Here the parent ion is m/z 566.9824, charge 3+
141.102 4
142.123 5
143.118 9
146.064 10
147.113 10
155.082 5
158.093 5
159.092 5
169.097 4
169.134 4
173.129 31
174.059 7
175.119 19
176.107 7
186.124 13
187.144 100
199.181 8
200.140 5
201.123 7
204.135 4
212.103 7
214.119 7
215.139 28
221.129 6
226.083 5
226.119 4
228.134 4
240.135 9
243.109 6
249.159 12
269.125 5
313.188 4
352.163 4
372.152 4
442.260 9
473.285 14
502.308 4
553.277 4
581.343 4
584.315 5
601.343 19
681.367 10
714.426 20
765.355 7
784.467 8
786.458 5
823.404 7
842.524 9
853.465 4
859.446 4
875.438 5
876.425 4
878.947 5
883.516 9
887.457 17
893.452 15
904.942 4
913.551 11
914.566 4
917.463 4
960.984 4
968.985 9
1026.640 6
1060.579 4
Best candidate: [+42.0106]-MNQEKLAKLQAQVR (confident, 99%)
Mods: acetylation on the N-terminus
Precursor error: +0.4 ppm
Intensity explained: 22%
Precursor neutral mass: 1697.925 Da
Stretches of unproven order: N2-K5, A11-V13
Fragment ions: y1 +R = 175.119, y4 +AQV = 473.285, y5 +Q = 601.343, y6 +L = 714.426, y7 +K = 842.524, y8 +A = 913.551, y9 +L = 1026.640, b1 +[+42.0106]-M = 174.059, y1-NH3 = 158.093, y5-NH3 = 584.315, a1 = 146.064, int(LQA) = 313.188, int(NQE) = 372.152

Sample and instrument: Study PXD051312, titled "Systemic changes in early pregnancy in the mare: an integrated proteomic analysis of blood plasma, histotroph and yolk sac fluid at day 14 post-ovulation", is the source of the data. Origin (species): Equus caballus. The peptides result from digestion with trypsin. How were the ions fragmented? By HCD.